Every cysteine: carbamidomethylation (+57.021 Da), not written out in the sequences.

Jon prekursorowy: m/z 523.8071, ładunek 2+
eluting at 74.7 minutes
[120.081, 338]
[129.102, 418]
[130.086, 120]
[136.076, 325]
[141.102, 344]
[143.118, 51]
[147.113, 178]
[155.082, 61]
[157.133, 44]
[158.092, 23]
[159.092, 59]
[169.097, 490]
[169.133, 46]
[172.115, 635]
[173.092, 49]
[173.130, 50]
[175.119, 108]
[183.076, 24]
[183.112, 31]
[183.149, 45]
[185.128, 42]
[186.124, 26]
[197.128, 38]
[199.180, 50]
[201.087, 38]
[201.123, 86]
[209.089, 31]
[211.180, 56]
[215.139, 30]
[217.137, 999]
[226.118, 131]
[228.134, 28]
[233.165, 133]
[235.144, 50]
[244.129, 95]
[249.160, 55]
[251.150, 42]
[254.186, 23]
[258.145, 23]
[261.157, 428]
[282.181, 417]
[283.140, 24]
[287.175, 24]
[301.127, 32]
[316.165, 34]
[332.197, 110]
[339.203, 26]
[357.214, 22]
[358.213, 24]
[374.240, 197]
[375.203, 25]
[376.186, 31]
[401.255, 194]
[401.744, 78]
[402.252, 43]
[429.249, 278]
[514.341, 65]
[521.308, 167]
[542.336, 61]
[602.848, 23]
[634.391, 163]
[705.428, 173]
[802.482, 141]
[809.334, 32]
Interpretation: MIPALFLNK, probability 99%
PTMs: none
Monoisotopic mass: 1045.5994 Da
Precursor mass error: +0.2 ppm
Cleavages seen: 7 of 8
Protein: Calcineurin-like phosphoesterase domain-containing protein (TDE_1124, Q73NM8)
Protein positions: 137-145
Precursor neutral mass: 1045.600 Da
Stretches of unproven order: M1-I2
Identified fragments: 120.081 [imm. F]; 129.102 [y1-H2O+]; 130.086 [y1-NH3+]; 147.113 [y1+]; 217.137 [a2+]; 244.129 [y2-NH3+]; 261.157 [y2+]; 282.181 [int(IPA)]; 332.197 [int(ALF)]; 357.214 [y3-NH3+]; 374.240 [y3+]; 375.203 [int(FLN)]; 401.744 [y7++]; 429.249 [int(PALF)]; 521.308 [y4+]; 542.336 [int(PALFL)]; 634.391 [y5+]; 705.428 [y6+]; 802.482 [y7+]

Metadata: Material from Treponema denticola ATCC 35405 was analysed. Conditions of this sample: strain: ATCC 35405. The sample was digested using trypsin. What were the spectra measured on? Q Exactive.